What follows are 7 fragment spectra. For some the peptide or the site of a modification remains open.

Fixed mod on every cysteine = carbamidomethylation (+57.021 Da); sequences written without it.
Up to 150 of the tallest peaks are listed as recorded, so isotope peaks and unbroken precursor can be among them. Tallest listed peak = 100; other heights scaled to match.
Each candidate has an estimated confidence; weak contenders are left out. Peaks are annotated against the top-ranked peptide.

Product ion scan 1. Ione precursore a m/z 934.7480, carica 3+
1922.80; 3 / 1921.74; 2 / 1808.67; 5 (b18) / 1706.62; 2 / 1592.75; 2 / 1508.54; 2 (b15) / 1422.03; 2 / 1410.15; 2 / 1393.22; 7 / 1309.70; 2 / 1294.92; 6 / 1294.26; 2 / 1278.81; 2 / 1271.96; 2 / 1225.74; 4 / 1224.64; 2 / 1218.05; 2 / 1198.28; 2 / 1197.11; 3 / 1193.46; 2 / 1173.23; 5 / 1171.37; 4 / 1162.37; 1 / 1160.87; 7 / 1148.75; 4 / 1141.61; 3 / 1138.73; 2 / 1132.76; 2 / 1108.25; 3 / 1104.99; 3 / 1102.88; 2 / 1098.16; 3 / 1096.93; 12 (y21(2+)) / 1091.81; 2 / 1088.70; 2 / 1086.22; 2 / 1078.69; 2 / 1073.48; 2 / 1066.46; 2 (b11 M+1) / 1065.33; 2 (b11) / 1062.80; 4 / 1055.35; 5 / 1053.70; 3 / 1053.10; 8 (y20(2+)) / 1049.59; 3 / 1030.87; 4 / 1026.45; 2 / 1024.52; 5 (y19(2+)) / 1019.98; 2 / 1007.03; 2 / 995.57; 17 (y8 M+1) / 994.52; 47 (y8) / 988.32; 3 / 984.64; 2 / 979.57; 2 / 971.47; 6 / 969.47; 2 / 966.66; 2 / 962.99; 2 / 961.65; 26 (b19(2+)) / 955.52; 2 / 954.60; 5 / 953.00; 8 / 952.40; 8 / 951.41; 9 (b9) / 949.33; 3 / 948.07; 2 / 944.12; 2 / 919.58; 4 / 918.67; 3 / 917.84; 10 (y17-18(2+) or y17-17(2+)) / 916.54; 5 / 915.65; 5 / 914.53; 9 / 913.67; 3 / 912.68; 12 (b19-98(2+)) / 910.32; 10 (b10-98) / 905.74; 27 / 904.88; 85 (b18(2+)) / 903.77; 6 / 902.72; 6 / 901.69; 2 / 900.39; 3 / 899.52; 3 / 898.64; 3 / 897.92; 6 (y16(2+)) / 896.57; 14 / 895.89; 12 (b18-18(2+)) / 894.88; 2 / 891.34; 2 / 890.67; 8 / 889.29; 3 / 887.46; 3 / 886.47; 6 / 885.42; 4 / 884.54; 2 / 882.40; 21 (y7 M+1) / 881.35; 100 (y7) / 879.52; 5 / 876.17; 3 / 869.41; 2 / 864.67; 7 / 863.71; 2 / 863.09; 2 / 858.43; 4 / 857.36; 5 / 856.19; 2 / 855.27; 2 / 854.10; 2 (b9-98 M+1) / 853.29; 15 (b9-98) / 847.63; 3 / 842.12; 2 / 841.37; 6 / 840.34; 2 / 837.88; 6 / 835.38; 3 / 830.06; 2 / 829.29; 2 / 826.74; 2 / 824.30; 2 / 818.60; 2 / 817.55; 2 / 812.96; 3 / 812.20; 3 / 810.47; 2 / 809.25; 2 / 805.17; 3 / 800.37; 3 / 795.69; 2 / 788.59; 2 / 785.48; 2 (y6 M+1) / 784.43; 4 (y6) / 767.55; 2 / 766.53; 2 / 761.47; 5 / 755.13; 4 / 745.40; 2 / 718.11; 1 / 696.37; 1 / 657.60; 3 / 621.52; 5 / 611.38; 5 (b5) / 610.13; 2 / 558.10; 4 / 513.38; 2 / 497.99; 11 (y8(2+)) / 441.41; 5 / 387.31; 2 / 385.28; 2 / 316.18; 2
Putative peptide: AT[Phospho]TEQSGPVGGDNVDSNVLPYCSINK
Probability correct: 45%
Other possibilities: ATT[Phospho]EQSGPVGGDNVDSNVLPYCSINK - 40%; ATTEQS[Phospho]GPVGGDNVDSNVLPYCSINK - 10%
Localization is not certain.

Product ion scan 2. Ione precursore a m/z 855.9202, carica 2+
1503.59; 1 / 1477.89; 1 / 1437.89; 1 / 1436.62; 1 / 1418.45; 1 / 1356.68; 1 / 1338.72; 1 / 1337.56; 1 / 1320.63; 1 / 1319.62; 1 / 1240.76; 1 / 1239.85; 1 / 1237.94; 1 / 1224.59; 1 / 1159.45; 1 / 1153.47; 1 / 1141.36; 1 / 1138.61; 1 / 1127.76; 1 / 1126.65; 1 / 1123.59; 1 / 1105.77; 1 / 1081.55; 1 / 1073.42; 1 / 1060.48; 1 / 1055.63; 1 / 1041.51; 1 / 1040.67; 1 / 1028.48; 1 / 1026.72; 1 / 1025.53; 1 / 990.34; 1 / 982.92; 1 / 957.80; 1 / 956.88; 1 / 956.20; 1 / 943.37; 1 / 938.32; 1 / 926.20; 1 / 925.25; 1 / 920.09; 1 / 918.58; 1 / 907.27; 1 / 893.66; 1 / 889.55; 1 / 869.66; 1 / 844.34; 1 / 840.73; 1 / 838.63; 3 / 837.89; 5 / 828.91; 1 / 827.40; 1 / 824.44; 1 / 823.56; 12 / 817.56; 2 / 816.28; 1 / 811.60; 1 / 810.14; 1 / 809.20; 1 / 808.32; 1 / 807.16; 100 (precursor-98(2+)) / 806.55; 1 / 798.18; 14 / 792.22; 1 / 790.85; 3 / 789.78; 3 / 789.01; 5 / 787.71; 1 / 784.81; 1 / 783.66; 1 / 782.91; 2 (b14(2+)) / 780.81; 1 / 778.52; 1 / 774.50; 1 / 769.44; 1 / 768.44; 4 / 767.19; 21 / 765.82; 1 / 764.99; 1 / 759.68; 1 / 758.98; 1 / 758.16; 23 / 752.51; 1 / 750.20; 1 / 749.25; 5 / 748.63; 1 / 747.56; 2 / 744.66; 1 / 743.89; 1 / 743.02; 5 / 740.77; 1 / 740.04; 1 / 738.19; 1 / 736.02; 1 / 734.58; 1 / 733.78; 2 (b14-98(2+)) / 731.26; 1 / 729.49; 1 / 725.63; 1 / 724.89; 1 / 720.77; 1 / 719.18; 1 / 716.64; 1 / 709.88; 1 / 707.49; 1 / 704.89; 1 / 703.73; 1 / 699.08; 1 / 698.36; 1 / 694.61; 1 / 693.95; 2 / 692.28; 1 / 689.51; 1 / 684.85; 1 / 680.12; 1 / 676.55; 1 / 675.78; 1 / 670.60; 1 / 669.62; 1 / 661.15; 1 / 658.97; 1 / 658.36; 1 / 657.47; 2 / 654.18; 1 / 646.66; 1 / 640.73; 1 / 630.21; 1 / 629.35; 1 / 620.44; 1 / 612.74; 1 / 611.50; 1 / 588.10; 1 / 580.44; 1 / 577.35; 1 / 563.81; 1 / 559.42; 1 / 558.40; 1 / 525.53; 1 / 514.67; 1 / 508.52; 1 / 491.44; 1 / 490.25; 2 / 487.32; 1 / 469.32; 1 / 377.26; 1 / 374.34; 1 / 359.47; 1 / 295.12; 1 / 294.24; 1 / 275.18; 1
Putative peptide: HRTLS[Phospho]ST[Phospho]PLALVGAK
Probability correct: 25%
Other possibilities: HRT[Phospho]LS[Phospho]STPLALVGAK - 20%; HRT[Phospho]LSST[Phospho]PLALVGAK - 15%; HRTLSS[Phospho]T[Phospho]PLALVGAK - 15%; another sequence or form - 25%
Localization is not certain.

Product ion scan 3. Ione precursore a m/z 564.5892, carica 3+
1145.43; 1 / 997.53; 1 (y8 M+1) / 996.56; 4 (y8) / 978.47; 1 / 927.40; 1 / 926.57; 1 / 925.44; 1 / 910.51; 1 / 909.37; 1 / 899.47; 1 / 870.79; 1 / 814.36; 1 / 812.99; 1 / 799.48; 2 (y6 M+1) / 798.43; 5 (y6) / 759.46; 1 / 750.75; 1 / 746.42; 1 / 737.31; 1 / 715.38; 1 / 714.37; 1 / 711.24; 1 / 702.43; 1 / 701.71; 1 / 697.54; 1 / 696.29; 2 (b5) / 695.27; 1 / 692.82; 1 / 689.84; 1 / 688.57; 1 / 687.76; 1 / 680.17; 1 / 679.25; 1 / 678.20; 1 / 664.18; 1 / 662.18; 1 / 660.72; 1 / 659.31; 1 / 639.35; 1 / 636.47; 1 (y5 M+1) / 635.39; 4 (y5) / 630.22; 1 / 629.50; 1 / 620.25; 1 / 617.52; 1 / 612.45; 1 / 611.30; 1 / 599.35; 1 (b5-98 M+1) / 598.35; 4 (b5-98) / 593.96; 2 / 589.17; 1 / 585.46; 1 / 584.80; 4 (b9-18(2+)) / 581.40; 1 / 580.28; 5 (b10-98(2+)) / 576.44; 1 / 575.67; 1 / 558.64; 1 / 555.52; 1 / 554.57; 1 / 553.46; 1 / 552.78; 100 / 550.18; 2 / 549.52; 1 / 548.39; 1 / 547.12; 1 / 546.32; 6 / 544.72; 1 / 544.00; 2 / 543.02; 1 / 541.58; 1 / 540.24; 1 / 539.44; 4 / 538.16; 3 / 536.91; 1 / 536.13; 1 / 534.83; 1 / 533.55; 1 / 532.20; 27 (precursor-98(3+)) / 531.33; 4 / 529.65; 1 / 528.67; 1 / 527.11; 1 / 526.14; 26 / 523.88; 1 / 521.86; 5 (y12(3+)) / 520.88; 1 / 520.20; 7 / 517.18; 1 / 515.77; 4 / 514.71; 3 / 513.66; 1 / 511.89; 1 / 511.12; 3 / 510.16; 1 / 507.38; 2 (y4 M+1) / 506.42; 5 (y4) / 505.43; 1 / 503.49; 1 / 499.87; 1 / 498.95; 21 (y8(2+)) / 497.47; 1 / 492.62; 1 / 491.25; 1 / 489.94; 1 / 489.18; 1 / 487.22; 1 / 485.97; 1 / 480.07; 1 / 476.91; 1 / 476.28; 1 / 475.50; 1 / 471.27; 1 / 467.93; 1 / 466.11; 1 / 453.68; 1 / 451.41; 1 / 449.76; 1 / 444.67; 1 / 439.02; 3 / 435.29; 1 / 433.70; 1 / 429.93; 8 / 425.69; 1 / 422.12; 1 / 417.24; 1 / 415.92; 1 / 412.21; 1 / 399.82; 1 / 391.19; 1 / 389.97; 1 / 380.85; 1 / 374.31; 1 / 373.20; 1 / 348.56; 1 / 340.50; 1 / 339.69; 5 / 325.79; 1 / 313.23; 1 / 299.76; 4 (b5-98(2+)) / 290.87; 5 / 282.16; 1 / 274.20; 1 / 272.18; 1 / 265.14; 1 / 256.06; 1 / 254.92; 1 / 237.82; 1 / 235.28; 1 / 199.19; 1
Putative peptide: ESRRS[Phospho]PTYEAYPR
Probability correct: 55%
Other possibilities: ES[Phospho]RRSPTYEAYPR - 40%
Localization is not certain.

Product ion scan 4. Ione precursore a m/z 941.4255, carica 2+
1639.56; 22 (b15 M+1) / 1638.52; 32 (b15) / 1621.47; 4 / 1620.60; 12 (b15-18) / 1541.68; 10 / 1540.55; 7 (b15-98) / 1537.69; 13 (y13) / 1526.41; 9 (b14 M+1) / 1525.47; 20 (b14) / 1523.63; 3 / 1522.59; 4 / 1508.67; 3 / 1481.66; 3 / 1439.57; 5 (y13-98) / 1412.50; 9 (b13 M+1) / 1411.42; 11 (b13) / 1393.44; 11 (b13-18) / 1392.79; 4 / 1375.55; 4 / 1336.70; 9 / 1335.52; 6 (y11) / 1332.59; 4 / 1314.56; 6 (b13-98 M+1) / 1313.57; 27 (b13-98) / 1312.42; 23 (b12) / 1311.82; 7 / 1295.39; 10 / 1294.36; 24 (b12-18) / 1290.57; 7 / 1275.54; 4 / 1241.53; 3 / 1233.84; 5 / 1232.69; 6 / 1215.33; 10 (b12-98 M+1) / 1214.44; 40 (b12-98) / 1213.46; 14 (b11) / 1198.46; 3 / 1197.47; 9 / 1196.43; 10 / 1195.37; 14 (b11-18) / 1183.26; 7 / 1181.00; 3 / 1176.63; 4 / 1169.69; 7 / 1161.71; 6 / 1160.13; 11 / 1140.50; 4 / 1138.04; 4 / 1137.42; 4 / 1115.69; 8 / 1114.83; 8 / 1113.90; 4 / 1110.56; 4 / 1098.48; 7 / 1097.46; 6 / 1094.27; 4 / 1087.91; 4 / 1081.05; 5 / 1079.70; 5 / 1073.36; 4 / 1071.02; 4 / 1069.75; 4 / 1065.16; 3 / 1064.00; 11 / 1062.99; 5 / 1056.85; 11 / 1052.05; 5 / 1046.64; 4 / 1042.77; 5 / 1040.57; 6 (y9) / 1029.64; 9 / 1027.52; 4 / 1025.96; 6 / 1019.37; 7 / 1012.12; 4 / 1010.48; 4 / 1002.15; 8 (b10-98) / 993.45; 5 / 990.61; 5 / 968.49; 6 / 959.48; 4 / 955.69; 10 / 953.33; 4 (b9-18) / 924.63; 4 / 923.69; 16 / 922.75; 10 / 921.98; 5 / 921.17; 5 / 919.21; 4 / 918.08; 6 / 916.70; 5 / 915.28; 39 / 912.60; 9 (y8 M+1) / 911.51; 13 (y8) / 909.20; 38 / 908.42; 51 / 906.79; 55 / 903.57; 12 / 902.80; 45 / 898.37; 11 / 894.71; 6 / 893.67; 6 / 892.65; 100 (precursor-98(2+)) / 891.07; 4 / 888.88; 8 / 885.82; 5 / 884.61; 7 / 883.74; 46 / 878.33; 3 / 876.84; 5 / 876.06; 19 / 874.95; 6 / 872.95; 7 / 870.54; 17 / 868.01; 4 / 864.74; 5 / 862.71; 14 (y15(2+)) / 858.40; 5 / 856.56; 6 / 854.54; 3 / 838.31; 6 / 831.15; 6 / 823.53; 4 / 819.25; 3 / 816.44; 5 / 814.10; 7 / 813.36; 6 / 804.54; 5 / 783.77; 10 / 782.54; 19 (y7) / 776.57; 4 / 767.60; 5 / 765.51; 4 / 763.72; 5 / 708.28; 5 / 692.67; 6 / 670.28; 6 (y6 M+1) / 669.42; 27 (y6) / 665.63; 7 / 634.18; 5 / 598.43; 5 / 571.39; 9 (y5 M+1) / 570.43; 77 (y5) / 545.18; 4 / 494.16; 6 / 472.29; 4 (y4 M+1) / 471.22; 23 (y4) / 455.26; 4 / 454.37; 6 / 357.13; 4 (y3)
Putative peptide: SAGESDS[Phospho]QEELVVNIPK
Probability correct: 70%
Other possibilities: SAGES[Phospho]DSQEELVVNIPK - 25%
Localization is not certain.

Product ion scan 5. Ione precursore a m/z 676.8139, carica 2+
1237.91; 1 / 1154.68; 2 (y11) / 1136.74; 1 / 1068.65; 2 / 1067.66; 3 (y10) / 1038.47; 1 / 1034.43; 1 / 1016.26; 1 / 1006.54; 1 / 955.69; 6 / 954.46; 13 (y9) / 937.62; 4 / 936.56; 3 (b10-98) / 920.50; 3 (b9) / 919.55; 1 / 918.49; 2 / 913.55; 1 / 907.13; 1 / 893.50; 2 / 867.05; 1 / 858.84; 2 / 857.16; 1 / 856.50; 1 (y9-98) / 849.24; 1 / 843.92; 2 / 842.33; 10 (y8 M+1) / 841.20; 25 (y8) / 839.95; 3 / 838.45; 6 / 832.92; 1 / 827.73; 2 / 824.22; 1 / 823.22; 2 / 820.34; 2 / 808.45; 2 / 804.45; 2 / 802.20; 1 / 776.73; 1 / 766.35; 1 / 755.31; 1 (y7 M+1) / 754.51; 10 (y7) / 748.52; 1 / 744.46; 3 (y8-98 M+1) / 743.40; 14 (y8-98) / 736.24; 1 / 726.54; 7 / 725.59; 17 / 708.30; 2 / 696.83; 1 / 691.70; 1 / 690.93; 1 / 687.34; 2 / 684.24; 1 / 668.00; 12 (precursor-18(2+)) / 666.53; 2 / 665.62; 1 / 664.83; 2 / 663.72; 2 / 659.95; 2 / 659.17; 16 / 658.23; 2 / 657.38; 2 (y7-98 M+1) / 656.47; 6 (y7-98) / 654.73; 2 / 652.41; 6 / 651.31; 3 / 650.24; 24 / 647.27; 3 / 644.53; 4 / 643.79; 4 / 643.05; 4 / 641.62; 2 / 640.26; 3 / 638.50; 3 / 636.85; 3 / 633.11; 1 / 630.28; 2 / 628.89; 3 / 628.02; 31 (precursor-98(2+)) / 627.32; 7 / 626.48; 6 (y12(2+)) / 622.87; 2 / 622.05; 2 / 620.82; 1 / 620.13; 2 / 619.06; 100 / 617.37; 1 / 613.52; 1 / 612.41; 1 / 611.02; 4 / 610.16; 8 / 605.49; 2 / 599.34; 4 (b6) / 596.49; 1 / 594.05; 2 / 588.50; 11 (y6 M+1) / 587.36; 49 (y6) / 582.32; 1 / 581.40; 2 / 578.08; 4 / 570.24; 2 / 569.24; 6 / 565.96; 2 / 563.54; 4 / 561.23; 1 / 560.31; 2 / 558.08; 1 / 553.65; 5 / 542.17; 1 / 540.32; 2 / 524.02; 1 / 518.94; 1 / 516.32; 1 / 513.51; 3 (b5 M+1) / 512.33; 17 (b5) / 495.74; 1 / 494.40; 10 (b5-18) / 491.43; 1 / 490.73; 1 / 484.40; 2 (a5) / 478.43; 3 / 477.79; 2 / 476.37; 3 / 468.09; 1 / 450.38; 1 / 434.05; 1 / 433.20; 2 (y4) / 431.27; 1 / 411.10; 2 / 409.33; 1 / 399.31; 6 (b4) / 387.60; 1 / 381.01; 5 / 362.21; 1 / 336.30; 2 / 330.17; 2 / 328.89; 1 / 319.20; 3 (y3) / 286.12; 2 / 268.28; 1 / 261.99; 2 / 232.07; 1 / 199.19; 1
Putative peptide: TPSLLSS[Phospho]PGNSGR
Probability correct: 99%
Modified residues: phosphorylation on S7
Chemical formula: C52H90N17O23P
Calculated monoisotopic mass: 1351.6133 Da

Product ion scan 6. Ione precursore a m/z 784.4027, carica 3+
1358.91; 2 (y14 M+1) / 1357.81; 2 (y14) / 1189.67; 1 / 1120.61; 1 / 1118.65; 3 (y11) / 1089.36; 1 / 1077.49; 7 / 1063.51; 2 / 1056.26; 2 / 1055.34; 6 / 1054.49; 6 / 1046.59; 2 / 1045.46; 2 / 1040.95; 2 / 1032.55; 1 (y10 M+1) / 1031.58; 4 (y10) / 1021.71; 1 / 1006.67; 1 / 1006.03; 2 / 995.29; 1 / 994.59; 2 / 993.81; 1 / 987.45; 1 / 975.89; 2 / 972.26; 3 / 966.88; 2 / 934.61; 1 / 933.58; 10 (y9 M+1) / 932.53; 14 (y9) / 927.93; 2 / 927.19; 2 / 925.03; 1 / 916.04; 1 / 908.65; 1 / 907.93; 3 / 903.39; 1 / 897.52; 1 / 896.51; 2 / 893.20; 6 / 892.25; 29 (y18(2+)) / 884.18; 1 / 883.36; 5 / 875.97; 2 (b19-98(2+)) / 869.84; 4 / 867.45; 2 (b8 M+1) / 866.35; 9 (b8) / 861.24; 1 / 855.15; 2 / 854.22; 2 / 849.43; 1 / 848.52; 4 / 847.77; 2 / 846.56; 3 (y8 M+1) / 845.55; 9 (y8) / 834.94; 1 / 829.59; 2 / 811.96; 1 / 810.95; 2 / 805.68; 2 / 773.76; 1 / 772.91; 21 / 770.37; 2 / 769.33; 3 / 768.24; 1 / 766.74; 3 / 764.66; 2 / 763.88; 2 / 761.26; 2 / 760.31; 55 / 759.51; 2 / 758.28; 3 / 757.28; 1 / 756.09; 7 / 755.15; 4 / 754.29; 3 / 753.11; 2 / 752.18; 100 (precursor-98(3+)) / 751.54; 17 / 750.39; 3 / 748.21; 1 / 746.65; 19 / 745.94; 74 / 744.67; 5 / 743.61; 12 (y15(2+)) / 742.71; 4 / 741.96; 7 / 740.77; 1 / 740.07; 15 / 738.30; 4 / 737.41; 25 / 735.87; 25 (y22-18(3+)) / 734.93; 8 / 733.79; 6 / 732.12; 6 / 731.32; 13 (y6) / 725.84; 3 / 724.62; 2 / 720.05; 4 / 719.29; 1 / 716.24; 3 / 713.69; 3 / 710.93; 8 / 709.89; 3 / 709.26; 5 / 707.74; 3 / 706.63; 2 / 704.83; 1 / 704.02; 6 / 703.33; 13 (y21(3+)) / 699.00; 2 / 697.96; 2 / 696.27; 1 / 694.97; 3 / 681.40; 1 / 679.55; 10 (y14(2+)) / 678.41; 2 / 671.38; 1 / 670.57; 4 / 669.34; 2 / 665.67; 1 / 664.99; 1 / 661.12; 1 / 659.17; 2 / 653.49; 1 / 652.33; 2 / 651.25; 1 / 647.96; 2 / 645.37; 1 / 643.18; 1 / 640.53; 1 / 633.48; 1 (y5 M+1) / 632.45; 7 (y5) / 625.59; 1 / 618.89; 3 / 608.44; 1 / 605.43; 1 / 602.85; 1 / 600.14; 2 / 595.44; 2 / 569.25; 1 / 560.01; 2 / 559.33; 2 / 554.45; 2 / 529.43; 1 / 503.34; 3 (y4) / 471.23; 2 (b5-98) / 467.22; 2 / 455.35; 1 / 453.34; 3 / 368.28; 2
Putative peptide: KDGTS[Phospho]PTVKPAASVSGGVETVKR
Probability correct: 85%
Other possibilities: KDGT[Phospho]SPTVKPAASVSGGVETVKR - 10%
Localization is not certain.
Modified residues: phosphorylation on S5
Chemical formula: C96H168N29O37P
Calculated monoisotopic mass: 2350.1894 Da

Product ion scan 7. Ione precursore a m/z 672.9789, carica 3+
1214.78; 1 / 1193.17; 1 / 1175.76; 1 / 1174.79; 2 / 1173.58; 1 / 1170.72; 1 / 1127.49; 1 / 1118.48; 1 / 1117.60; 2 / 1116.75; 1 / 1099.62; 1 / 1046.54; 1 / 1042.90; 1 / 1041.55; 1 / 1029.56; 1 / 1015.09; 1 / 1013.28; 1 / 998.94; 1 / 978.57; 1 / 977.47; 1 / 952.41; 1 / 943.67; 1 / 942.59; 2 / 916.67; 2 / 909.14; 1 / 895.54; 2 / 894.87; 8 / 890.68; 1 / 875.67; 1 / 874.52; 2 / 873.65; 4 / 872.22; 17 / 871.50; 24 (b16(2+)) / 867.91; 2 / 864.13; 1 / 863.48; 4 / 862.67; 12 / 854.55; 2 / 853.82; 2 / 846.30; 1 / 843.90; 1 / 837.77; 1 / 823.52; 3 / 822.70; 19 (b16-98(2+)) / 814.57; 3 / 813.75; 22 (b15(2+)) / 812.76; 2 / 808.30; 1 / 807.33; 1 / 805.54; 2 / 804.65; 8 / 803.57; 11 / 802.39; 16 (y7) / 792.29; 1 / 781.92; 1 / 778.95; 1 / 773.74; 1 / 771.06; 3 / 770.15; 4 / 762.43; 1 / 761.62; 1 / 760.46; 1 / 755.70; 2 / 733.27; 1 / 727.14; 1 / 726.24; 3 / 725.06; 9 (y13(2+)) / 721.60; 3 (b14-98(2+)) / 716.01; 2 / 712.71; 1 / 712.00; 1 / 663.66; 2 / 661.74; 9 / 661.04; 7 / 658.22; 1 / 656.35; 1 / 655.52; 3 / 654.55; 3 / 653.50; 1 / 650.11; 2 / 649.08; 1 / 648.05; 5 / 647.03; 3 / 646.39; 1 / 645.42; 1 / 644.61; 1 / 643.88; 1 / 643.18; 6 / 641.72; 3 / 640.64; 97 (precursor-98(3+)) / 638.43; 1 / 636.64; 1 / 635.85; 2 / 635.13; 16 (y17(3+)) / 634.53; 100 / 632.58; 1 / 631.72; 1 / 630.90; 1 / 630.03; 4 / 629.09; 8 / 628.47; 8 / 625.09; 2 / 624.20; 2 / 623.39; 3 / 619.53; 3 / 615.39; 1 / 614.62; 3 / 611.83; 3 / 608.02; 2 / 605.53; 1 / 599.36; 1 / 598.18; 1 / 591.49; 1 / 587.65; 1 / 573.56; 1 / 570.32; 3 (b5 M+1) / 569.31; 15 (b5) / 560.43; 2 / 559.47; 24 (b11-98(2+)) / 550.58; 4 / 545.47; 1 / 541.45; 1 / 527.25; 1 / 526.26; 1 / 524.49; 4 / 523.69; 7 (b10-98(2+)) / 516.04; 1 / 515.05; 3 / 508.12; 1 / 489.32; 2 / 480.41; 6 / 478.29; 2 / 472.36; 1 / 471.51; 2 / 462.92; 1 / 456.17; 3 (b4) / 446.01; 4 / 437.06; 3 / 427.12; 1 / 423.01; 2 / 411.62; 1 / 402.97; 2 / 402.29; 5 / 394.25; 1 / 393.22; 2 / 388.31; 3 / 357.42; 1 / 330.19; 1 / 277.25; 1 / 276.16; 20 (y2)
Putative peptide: NANRIPHSSS[Phospho]APNLSDTR
Probability correct: 80%
Other possibilities: NANRIPHSS[Phospho]SAPNLSDTR - 15%
Localization is not certain.

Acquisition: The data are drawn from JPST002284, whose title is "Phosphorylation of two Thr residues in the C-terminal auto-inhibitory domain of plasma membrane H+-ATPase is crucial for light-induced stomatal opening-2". This one is from Arabidopsis thaliana. Guard cell protoplasts, TCA precipitation, urea lysis, reduction/alkylation, Lys-C/trypsin digestion, HAMMOC titania phosphopeptide enrichment, nanoLC C18 (80 min gradient), LTQ-Orbitrap DDA. Protease used: trypsin. Instrument = LTQ Orbitrap. Expect fragment mass errors of up to 0.5 m/z.